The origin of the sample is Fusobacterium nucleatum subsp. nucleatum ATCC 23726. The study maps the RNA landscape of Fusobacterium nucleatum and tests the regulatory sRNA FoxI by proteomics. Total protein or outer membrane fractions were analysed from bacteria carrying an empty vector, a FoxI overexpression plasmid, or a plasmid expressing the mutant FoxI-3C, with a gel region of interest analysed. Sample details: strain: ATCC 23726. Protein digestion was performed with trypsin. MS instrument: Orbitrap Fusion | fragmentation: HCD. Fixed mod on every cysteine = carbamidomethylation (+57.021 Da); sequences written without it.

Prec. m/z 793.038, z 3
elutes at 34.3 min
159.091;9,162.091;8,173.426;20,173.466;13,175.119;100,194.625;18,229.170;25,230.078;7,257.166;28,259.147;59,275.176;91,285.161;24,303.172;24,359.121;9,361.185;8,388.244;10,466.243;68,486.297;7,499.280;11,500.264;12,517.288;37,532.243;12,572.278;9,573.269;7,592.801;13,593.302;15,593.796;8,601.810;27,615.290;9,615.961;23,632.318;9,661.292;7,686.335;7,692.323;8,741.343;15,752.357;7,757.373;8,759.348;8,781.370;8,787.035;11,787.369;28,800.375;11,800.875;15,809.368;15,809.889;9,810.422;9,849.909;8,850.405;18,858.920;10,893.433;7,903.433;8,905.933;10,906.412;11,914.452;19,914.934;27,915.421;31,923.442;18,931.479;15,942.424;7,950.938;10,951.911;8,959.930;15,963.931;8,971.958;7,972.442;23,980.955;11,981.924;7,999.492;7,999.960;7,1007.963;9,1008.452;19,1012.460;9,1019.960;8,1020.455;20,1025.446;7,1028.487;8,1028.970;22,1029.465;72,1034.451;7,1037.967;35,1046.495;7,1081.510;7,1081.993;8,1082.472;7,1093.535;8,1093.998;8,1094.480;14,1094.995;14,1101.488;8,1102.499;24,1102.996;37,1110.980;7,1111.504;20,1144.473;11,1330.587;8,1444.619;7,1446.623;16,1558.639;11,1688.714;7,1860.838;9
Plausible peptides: {"(+42.01)-LFNDEVNWDRDWLDEGRR": "likely"}
Observed mass: 2376.092 Da
Ion assignments:
| m/z | ion |
|---|---|
| 175.119 | y1 |
| 388.244 | y3 |
| 194.625 | y3²⁺ |
| 517.288 | y4 |
| 259.147 | y4²⁺ |
| 632.318 | y5 |
| 931.479 | y7 |
| 466.243 | y7²⁺ |
| 1046.495 | y8 |
| 601.810 | y9²⁺ |
| 752.357 | y11²⁺ |
| 858.920 | y13²⁺ |
| 923.442 | y14²⁺ |
| 980.955 | y15²⁺ |
| 1037.967 | y16²⁺ |
| 692.323 | y16³⁺ |
| 1111.504 | y17²⁺ |
| 741.343 | y17³⁺ |
| 303.172 | b2 |
| 532.243 | b4 |
| 661.292 | b5 |
| 1446.623 | b11 |
| 1860.838 | b14 |
| 499.280 | y4-H2O |
| 500.264 | y4-NH3 |
| 615.290 | y5-NH3 |
| 914.452 | y7-NH3 |
| 1028.487 | y8-H2O |
| 1029.465 | y8-NH3 |
| 592.801 | y9-H2O²⁺ |
| 593.302 | y9-NH3²⁺ |
| 800.375 | y12-H2O²⁺ |
| 800.875 | y12-NH3²⁺ |
| 849.909 | y13-H2O²⁺ |
| 850.405 | y13-NH3²⁺ |
| 914.934 | y14-NH3²⁺ |
| 971.958 | y15-H2O²⁺ |
| 972.442 | y15-NH3²⁺ |
| 1028.970 | y16-H2O²⁺ |
| 1102.499 | y17-H2O²⁺ |
| 1102.996 | y17-NH3²⁺ |
| 285.161 | b2-H2O |
| 275.176 | a2 |
| 787.035 | p-H2O³⁺ |
| 787.369 | p-NH3³⁺ |
| 230.078 | int. ND |
| 359.121 | int. NDE |
| 159.091 | immonium W |